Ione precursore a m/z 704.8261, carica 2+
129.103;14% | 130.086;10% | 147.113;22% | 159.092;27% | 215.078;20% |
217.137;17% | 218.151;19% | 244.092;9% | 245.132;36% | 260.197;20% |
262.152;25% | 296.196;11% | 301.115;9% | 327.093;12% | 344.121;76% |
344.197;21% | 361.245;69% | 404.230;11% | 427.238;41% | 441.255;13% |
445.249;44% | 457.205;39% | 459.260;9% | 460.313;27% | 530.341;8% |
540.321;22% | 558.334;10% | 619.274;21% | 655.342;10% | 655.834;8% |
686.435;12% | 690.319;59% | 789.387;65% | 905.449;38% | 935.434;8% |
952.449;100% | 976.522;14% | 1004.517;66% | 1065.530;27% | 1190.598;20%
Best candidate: [Carbamyl]-GNELYVANAGDSR - 85%
Modified residues: carbamylation on the N-terminus | Formula: C57H89N19O23 | Calculated mass: 1407.6379 Da | Error: -0.2 ppm | Cleavages seen: 7 of 12 | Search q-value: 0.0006 | From protein: protein-serine/threonine phosphatase (LOC113505975, A0A7E5WWV2) | Protein positions: 464-476 | Protein's organism: Trichoplusia ni | Neutral mass: 1407.638 Da | Order taken from the database: G1-N2, N8-D11, S12-R13
Peak annotations: y2+ 262.15; y6+ 619.27; y7+ 690.32; y8+ 789.39; y9+ 952.45; y10+ 1065.53; b2+ 215.08; b3+ 344.12; b4+ 457.21; b3-NH3+ 327.09; int. NE 244.09

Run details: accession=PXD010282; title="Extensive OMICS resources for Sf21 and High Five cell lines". The study's record names Spodoptera frugiperda and Trichoplusia ni. Cell pellets lysed by sonication in RapiGest, reduced/alkylated, TCA precipitated, LysC/trypsin digested, HLB desalted, offline high-pH RP fractionation into 10 pooled fractions; nanoLC-MS/MS DDA HCD on Orbitrap Fusion Lumos. Conditions of this sample: strain: High Five; material: cells; extract: tryptic peptides, high pH reversed-phase prefractionated; method: MaxQuant Andromeda peak list, HCD FTMS. Protein cleavage by trypsin. Note that fragments of known charge are reported as if singly charged.